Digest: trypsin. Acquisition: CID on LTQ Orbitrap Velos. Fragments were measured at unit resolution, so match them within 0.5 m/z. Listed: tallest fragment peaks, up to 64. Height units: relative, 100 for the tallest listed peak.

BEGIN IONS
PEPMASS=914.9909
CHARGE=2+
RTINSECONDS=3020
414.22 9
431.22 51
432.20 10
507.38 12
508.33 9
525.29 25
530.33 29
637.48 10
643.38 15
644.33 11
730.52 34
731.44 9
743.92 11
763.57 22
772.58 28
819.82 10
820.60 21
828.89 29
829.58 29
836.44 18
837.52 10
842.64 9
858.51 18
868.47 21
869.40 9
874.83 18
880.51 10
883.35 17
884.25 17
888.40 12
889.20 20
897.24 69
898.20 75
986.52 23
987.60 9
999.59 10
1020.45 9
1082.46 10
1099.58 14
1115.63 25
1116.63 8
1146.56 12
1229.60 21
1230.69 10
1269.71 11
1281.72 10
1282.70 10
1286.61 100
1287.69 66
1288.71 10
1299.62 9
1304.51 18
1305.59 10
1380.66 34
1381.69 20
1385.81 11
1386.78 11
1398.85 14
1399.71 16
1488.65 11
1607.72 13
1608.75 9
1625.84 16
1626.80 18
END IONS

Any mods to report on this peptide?
No, nothing to report.

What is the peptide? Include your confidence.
{"ATIGTVGNEQQSLVNLGK": "near certain"}

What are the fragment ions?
[(414.22, "y_4-NH3"), (431.22, "y_4"), (432.20, "y_4 isotope"), (525.29, "b_6-H2O"), (530.33, "y_5"), (643.38, "y_6"), (730.52, "y_7"), (731.44, "y_7 isotope"), (743.92, "y_14^2+"), (772.58, "y_15^2+"), (828.89, "y_16^2+"), (858.51, "y_8"), (986.52, "y_9"), (987.60, "y_9 isotope"), (1082.46, "b_11-NH3"), (1099.58, "b_11"), (1115.63, "y_10"), (1116.63, "y_10 isotope"), (1229.60, "y_11"), (1230.69, "y_11 isotope"), (1281.72, "b_13-H2O"), (1282.70, "b_13-NH3"), (1286.61, "y_12"), (1287.69, "y_12 isotope"), (1299.62, "b_13"), (1380.66, "b_14-H2O"), (1385.81, "y_13"), (1386.78, "y_13 isotope"), (1398.85, "b_14"), (1625.84, "b_16"), (1626.80, "b_16 isotope")]

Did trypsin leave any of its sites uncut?
No.

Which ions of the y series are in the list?
y4, y5, y6, y7, y8, y9, y10, y11, y12, y13, y14, y15 and y16.